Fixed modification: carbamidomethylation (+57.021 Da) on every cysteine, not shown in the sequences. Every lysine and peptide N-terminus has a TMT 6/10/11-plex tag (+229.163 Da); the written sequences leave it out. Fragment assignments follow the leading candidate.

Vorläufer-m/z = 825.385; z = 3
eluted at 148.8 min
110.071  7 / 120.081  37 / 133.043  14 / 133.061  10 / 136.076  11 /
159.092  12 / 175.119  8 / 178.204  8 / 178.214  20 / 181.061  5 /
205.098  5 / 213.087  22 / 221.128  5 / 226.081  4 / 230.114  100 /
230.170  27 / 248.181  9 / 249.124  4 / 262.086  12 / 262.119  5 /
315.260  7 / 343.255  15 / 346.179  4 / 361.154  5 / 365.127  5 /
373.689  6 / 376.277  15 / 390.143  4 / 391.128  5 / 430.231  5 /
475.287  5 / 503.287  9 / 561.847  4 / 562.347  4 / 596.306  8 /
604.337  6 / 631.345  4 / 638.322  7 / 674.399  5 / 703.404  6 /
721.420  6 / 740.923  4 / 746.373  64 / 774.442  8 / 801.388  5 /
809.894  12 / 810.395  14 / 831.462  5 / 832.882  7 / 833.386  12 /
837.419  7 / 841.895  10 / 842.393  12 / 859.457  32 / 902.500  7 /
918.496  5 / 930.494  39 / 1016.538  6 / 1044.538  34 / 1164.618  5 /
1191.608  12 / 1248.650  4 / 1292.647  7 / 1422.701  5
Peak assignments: 133.061 y1, 230.114 y2, 390.143 y3, 343.255 b1, 503.287 b2, 631.345 b3, 746.373 b4, 859.457 b5, 930.494 b6, 1044.538 b7, 1191.608 b8, 1292.647 b9, 213.087 y2-17, 315.260 a1, 475.287 a2, 831.462 a5, 902.500 a6, 1016.538 a7, 205.098 internal-FG, 221.128 internal-FT-28, 249.124 internal-FT, 262.086 internal-NM[+15.9949], 262.119 internal-NF, 346.179 internal-M[+15.9949]VV, 361.154 internal-NM[+15.9949]V, 365.127 internal-FGC, 391.128 internal-ENM[+15.9949], 120.081 Imm-F, 133.043 Imm-C(cam), 230.170 intact tag
Best hit: LCQDLANFTENM[+15.9949]VVFGCPN
Assignment confidence: 99%
Modified residues: oxidation on M12
Molecular formula: C103[13C]4H165N26[15N]O34S3
Calculated mass: 2473.1279 Da
Explained intensity: 66%
Taxon: Felis catus
Observed mass: 2473.133 Da
Order not fixed by the main ion series: E10-G16

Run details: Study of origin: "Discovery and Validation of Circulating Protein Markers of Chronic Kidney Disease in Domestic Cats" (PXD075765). This sample is of Felis catus origin. Protease used: trypsin. These spectra were measured on Orbitrap Fusion Lumos.